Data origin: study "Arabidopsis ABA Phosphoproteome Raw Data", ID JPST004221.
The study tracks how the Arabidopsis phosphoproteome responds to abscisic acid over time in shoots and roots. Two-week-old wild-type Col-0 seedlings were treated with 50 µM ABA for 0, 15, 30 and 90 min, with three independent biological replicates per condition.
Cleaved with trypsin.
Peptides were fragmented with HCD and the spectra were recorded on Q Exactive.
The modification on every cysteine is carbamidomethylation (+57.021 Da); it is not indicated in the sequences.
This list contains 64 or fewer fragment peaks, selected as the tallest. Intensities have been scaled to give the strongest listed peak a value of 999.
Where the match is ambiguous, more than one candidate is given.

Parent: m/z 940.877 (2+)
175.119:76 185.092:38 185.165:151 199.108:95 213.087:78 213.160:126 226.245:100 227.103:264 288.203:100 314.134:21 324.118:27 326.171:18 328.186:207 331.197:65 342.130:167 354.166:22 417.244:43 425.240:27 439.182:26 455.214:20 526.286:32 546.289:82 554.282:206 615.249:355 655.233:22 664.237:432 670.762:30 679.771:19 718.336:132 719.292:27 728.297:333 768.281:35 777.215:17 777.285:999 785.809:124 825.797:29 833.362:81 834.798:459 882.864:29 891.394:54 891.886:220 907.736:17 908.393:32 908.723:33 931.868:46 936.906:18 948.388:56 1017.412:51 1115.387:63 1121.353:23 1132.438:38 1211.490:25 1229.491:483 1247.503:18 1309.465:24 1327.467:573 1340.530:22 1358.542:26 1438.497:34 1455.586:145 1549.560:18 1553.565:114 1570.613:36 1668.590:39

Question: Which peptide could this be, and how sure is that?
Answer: VLDPEPDS[Phospho]DDGDEEIR
Match confidence: almost certain

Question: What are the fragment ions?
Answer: y1 (175.119); DP-CO internal (185.092); a2 (185.165); PE-CO internal (199.108); DP internal (213.087); b2 (213.160); PE internal (227.103); y2 (288.203); DPE-H2O internal (324.118); LDP internal (326.171); b3 (328.186); DPE internal (342.130); y3 (417.244); b4 (425.240); DPEP internal (439.182); LDPE internal (455.214); a5 (526.286); y4 (546.289); b5 (554.282); y11-H3PO4^2 (615.249); y11-H2O^2 (655.233); y11^2 (664.237); y12-H3PO4^2 (679.771); y6 (718.336); y13-H3PO4^2 (728.297); y13-H2O^2 (768.281); y13^2 (777.285); y14-H3PO4^2 (785.809); y14-H2O^2 (825.797); y7 (833.362); y14^2 (834.798); p-H3PO4^2 (891.886); p-H2O^2 (931.868); y8 (948.388); y9-H3PO4 (1017.412); y9 (1115.387); y10-H3PO4 (1132.438); y11-H3PO4 (1229.491); y11-H2O (1309.465); y11 (1327.467); y12-H3PO4 (1358.542); y12-H2O (1438.497); y13-H3PO4 (1455.586); y13 (1553.565); y14-H3PO4 (1570.613); y14 (1668.590)

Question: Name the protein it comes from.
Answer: Uncharacterized protein T8E24.3 (T8E24.3, Q9C838), residues 485 to 500 (other genes whose proteins hold it: 5).

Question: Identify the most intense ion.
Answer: The ion at m/z 777.285 is y13^2, corresponding to the last 13 residues (PEPDSDDGDEEIR), charge 2+.

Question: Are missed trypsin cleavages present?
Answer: No site was missed.

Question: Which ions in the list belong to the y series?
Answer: y1, y2, y3, y4, y6, y7, y8, y9, y11, y13 and y14.